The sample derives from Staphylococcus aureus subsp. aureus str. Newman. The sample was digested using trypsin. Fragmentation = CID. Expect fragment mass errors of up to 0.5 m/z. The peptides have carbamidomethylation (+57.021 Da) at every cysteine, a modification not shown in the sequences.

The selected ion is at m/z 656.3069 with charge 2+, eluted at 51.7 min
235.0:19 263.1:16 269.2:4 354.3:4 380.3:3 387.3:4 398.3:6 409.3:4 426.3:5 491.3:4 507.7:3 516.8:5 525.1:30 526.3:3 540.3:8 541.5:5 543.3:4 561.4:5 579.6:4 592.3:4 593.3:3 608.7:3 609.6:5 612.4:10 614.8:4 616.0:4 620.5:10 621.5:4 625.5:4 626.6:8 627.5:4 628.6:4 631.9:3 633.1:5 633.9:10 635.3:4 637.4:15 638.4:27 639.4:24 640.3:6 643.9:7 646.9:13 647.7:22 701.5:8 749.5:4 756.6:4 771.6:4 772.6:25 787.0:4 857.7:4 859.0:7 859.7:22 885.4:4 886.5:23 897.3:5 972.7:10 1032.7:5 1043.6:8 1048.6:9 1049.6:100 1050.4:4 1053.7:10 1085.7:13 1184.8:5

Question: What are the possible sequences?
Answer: YVYNNPYEGGK(+8)
Posterior probability: 99%

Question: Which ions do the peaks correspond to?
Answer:
263.1: b2
269.2: y3
380.3: y4-18
426.3: b3
525.1: y9^2
540.3: b4
543.3: y5-18
561.4: y5
637.4: b5-17
647.7: precursor-18^2
772.6: y7
886.5: y8
1043.6: b8
1049.6: y9
1050.4: y9+i

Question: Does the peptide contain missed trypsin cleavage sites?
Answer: None were missed.

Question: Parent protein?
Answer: Phosphoribosylformylglycinamidine synthase subunit PurL (purL, A6QFS7), residues 463 to 473.

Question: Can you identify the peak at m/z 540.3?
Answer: The m/z 540.3 peak is b4, meaning the first 4 residues (YVYN), charge 1+.